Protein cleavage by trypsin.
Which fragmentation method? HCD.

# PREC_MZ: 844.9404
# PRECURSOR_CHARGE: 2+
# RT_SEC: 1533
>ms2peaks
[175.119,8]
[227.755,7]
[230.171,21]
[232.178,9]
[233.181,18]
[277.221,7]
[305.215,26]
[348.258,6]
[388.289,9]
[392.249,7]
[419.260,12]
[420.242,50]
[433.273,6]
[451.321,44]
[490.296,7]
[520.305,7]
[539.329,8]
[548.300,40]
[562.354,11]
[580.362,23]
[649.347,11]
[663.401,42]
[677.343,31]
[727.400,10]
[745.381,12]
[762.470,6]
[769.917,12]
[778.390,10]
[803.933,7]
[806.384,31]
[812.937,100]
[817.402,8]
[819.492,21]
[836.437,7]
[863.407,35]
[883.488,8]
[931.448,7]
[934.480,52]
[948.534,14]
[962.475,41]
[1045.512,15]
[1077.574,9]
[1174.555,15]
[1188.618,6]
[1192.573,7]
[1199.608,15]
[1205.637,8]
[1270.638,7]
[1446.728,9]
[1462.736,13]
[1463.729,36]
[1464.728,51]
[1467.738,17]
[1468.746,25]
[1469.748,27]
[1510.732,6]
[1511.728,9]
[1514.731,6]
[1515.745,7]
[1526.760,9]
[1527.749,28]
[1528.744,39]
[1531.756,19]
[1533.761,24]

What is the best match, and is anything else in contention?
(+304.21)-DQEEGVM(+15.99)EK(+304.21)
Assignment confidence: near certain, 99%

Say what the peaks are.
intact tag at 305.215; a1 at 392.249; b1 at 420.242; y1 at 451.321; a2 at 520.305; b2 at 548.300; y2-H2O at 562.354; y2 at 580.362; a3 at 649.347; y3-CH4SO at 663.401; b3 at 677.343; y3 at 727.400; y4-CH4SO at 762.470; a4 at 778.390; b4 at 806.384; precursor-CH4SO^2 at 812.937; y5-CH4SO at 819.492; b5 at 863.407; y5 at 883.488; a6 at 934.480; y6-CH4SO at 948.534; b6 at 962.475; b7-CH4SO at 1045.512; y7-CH4SO at 1077.574; b8-CH4SO at 1174.555; y8-CH4SO at 1205.637

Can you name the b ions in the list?
b1, b2, b3, b4, b5 and b6.

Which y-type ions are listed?
y1, y2, y3 and y5.